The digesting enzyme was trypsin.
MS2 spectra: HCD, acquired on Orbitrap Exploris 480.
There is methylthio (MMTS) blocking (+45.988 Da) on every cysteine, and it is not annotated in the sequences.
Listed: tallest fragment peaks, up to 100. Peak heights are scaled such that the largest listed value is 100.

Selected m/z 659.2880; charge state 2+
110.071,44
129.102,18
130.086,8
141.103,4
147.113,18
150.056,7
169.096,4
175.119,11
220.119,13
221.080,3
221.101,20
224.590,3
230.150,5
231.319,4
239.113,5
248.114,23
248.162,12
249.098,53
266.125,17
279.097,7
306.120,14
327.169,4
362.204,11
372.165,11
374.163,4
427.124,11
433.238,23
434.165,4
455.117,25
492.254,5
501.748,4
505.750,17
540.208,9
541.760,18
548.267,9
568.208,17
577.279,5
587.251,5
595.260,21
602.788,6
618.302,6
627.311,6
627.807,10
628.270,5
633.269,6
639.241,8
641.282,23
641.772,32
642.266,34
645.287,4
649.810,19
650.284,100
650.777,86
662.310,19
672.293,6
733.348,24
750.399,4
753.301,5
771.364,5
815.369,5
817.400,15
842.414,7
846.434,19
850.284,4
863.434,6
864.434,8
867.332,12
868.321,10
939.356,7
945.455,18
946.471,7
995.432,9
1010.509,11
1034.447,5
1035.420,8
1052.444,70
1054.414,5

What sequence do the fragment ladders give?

Converting the precursor at m/z 659.2880 (2+) to neutral mass gives 1316.561 Da.

We read the y series from the C-terminus, starting from water plus a proton (19.018):
y1 147.113: +128.095 = K
y2 248.162: +101.049 = T
y3 362.204: +114.042 = N
y4 433.238: +71.034 = A
y5 548.267: +115.029 = D
y6 662.310: +114.043 = N
y7 733.348: +71.038 = A
y8 846.434: +113.086 = L/I
y9 995.432: +148.998 = C(+45.99)
y10 1052.444: +57.012 = G
Remaining mass between the last y ion and MH+: 265.12 = perhaps H + Q (order unknown)

These singly charged ions give only part of the sequence: <gap 265.12>GCLANDANTK. Any L could be I.

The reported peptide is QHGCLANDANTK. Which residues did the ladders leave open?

265.12 Da is QH, whose residues add up to 265.117.
Its calculated mass is 1316.560 Da, and the precursor gives 1316.561.

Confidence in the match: secure, 99%
Fragment annotation:
110.071,imm H
129.102,y1-18
130.086,y1-17
147.113,y1
230.150,y2-18
248.114,b2-18
248.162,y2
249.098,b2-17
266.125,b2
306.120,b3-17
362.204,y3
433.238,y4
434.165,b8-18^2
455.117,b4-17
548.267,y5
568.208,b5-17
595.260,y11^2
639.241,b6-17
645.287,y6-17
650.284,precursor-18^2
650.777,precursor-17^2
662.310,y6
733.348,y7
846.434,y8
867.332,b8-18
939.356,b9-17
995.432,y9
1034.447,y10-18
1035.420,y10-17
1052.444,y10